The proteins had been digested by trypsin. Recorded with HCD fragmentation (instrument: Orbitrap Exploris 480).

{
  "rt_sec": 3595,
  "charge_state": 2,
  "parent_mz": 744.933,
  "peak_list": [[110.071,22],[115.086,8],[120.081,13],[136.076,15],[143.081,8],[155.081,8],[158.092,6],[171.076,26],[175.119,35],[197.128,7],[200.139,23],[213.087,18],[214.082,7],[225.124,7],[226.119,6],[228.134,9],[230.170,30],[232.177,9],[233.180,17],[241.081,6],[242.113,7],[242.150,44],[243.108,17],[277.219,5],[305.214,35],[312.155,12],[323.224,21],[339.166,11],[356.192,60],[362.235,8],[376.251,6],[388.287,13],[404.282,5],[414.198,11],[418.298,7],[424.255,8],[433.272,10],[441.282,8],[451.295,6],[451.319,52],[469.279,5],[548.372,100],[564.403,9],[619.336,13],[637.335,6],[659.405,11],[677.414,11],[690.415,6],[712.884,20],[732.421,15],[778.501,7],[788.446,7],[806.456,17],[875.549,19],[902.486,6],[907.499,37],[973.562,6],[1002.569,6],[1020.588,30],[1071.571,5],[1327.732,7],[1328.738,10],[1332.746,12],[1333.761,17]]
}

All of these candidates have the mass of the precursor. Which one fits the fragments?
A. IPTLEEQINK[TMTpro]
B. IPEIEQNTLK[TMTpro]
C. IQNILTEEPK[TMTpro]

Result: C, IQNILTEEPK[TMTpro]. The b and y ions that match come to 1 for A, 2 for B and 9 for C.

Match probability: 99%
Explained peaks:
451.32 → y1
548.37 → y2
677.41 → y3
806.46 → y4
907.50 → y5
1020.59 → y6
242.15 → b2
356.19 → b3
469.28 → b4
659.41 → y3-H2O
788.45 → y4-H2O
1002.57 → y6-H2O
225.12 → b2-NH3
339.17 → b3-NH3
441.28 → a4
305.21 → whole tag